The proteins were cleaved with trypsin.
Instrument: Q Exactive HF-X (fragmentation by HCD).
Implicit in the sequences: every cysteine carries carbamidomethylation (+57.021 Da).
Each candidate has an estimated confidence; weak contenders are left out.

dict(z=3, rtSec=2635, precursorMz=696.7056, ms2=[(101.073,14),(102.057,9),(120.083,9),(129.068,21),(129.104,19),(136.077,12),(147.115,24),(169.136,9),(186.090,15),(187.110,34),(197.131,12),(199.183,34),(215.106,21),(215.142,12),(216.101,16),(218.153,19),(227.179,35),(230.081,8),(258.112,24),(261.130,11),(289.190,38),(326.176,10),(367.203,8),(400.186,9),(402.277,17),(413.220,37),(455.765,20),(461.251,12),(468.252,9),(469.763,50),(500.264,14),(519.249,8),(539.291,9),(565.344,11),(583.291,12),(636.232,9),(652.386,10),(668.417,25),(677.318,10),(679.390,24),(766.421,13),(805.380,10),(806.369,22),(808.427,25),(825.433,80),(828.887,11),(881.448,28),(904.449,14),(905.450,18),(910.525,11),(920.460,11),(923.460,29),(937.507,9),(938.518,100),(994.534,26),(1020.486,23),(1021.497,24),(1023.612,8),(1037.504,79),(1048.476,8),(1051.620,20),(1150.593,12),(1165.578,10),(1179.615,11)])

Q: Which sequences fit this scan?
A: {"TNQRPVELINDENYIAAK": "near certain, 99%"}

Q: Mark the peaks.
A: 101.073 immonium Q, 102.057 immonium E, 129.104 y1-18, 136.077 immonium Y, 147.115 y1, 169.136 int. PV-28, 197.131 int. PV, 199.183 int. LI-28, 216.101 b2, 218.153 y2, 227.179 int. LI, 230.081 int. ND, 289.190 y3, 326.176 int. PVE, 402.277 y4, 413.220 b7^2, 461.251 b8-17^2, 469.763 b8^2, 500.264 b4, 565.344 y5, 679.390 y6, 808.427 y7, 825.433 b7, 905.450 y8-18, 910.525 a8, 923.460 y8, 938.518 b8, 1020.486 y9-17, 1021.497 y9-17 iso1, 1037.504 y9, 1150.593 y10
Likely also present: DVGQLDGGIATYGK [z=2] - 215.106 b2, 367.203 y3, 400.186 b4, 468.252 y4, 539.291 y5, 766.421 y8, 881.448 y9, 994.534 y10, 1179.615 y12